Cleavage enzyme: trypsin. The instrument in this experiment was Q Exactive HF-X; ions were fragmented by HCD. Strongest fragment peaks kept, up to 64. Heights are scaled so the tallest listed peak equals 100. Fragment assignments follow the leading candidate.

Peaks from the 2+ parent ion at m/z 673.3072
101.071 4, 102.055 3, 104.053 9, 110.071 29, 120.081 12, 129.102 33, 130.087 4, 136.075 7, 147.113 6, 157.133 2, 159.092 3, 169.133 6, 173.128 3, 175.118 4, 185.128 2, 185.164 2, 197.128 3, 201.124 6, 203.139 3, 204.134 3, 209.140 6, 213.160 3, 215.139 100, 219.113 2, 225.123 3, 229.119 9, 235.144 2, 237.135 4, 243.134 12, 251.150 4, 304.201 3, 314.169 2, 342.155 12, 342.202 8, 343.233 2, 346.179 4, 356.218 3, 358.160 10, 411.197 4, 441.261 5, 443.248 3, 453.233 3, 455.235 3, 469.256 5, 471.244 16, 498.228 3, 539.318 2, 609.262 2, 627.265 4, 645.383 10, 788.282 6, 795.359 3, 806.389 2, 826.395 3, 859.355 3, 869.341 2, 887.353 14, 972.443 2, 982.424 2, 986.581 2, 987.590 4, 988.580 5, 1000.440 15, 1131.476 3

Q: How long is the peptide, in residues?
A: Number of residues: 12.

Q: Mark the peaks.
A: 215.139: y2 | 346.179: y3 | 411.197: b4 | 498.228: b5 | 627.265: b6 | 788.282: b7 | 887.353: b8 | 1000.440: b9 | 1131.476: b10 | 197.128: y2-H2O | 609.262: b6-H2O | 869.341: b8-H2O | 982.424: b9-H2O | 859.355: a8 | 972.443: a9 | 185.164: internal VL-CO | 209.140: internal VH-CO | 213.160: internal VL | 237.135: internal VH | 102.055: imm. E | 104.053: imm. M | 110.071: imm. H

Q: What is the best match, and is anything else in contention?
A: SSVHSEC[Carboxymethyl]VLMPV
Conf.: confident, 99%

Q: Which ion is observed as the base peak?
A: Ion: y2. m/z: 215.139. Corresponds to the last 2 residues (PV), charge 1+.

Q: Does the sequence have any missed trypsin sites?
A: No site was missed.

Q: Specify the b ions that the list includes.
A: b4, b5, b6, b7, b8, b9 and b10.